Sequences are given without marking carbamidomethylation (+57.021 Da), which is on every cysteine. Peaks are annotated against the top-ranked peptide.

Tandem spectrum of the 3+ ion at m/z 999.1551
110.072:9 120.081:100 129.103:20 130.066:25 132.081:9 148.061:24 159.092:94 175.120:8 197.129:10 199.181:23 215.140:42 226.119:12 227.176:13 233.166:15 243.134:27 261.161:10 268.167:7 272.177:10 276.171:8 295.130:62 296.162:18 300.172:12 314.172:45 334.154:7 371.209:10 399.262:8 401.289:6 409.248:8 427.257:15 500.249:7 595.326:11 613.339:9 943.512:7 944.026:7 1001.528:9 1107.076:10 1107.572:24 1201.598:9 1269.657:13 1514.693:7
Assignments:
110.07 imm(H)
120.08 imm(F)
148.06 y1
159.09 imm(W)
215.14 a2
233.17 int(IF-CO)
243.13 b2
261.16 int(IF)
272.18 int(LW-CO)
276.17 int(FK)
295.13 y2
296.16 b3-H2O
300.17 int(LW)
314.17 b3
334.15 int(WF)
371.21 int(ALW)
399.26 a4
409.25 b4-H2O
427.26 b4
595.33 b5-H2O
613.34 b5
1201.60 b20 2+
Call: EIALWFKPEELNQWNHHSAAWIFE, probability 0.90
Mods: none; Calculated monoisotopic mass: 2994.4453 Da; Precursor mass error: -0.6 ppm; Share of listed intensity explained: 72%; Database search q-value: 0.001; Source protein: Nucleoside diphosphate kinase (ndk-1, Q9UUY8); Organism: Neurospora crassa; Neutral mass: 2994.443 Da

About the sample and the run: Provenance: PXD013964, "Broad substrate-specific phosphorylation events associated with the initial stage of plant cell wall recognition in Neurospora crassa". Taxonomy: Neurospora crassa. Experimental condition: strain: FGSC 2489; genotype: wild type; medium: Vogel's salts, pre-grown on 2% sucrose; treatment: D-xylose; dose: 2 mM; time: 2 minute. Proteins were subjected to digestion with trypsin. Tandem mass spectra were obtained on Q Exactive.